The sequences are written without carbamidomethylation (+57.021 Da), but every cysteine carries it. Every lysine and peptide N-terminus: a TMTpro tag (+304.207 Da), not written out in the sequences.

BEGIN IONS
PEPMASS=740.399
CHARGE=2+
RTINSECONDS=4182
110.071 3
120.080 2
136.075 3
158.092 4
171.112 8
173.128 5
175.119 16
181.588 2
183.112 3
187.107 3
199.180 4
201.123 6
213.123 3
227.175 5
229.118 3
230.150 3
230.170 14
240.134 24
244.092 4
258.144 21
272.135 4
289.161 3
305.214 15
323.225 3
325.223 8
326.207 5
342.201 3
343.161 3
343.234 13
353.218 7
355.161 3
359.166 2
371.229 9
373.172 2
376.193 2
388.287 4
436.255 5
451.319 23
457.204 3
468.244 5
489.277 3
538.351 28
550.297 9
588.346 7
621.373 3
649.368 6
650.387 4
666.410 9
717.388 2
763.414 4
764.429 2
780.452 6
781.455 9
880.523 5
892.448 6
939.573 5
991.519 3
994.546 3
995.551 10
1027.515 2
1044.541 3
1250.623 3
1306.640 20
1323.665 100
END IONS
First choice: MNVNEVISNR (confidence 99%)
Formula: C55[13C]7H107N17[15N]2O20S | Bond coverage: 9 of 9 | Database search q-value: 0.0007 | Protein's organism: Mus musculus | Peptide ends: one end was not made by the enzyme
Ions assigned: 175.119 = y1 +R, 289.161 = y2 +N, 376.193 = y3 +S, 489.277 = y4 +I, 588.346 = y5 +V, 717.388 = y6 +E, 1044.541 = y9 +NVN, 436.255 = b1 +M, 550.297 = b2 +N, 649.368 = b3 +V, 763.414 = b4 +N, 892.448 = b5 +E, 991.519 = b6 +V, 158.092 = y1-NH3, 272.135 = y2-NH3, 359.166 = y3-NH3, 1027.515 = y9-NH3, 621.373 = a3, 305.214 = whole tag

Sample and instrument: organism=Mus musculus. Recorded for this sample: material: chondrocytes; extract: total protein (unenriched); fraction: 04. Digested with trypsin. Data acquired on Orbitrap Fusion Lumos.